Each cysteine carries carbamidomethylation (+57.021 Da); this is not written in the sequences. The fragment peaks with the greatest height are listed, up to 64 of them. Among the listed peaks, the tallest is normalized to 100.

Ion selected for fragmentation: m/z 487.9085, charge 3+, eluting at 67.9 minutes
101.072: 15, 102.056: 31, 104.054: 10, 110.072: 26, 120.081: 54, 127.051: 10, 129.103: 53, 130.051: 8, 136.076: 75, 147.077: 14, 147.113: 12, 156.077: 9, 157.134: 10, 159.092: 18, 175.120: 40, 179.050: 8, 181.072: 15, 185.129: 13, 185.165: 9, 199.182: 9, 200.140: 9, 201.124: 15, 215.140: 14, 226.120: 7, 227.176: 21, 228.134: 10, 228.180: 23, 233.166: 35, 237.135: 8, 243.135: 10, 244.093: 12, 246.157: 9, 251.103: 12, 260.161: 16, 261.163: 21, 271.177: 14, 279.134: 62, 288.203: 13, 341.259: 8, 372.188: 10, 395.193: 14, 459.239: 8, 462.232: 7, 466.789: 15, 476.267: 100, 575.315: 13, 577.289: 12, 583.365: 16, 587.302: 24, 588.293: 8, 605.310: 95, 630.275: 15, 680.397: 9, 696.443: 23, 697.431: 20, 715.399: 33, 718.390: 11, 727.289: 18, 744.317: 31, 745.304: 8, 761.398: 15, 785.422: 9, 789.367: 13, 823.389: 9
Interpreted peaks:
175.120: y1 +R
288.203: y2 +I
476.267: y4 +GM
605.310: y5 +E
718.390: y6 +I
372.188: b4
630.275: b6 +EE
744.317: b7 +N
271.177: y2-NH3
459.239: y4-NH3
587.302: y5-H2O
727.289: b7-NH3
102.056: immonium E
104.054: immonium M
Candidate peptides:
* GDKAEENIEGMIR (99%)
Mods: none
Elemental formula: C59H100N18O23S
Cleavages seen: 7 of 12
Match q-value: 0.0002
Organism: Nematostella vectensis
Neutral mass: 1460.704 Da
Order not shown by the fragments: G1-A4, G10-M11

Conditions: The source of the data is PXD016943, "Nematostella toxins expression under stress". Sample: Nematostella vectensis. The protease here was trypsin. Setup: Q Exactive, HCD.